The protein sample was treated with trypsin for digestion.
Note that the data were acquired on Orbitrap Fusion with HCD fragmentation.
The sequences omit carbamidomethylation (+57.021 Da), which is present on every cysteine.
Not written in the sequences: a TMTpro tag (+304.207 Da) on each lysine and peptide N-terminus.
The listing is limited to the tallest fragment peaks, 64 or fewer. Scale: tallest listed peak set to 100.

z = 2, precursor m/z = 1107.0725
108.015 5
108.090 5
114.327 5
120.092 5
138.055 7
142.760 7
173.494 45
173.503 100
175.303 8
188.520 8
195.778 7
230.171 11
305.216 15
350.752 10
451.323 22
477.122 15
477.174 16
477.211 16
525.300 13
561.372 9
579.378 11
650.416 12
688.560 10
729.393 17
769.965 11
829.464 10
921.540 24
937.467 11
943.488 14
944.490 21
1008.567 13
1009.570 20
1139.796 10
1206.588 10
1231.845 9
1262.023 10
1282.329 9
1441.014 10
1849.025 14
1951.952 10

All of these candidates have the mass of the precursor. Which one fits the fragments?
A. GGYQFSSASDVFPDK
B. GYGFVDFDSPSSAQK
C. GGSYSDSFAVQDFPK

Best fit: B
How many b and y ions does each candidate match? 2 for A, 8 for B and 2 for C.

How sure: 0.99
Labelled peaks: [(451.323, "y1"), (579.378, "y2"), (650.416, "y3"), (921.540, "y6"), (1008.567, "y7"), (525.300, "b2"), (729.393, "b4"), (943.488, "b6"), (561.372, "y2-H2O"), (305.216, "cleaved tag")]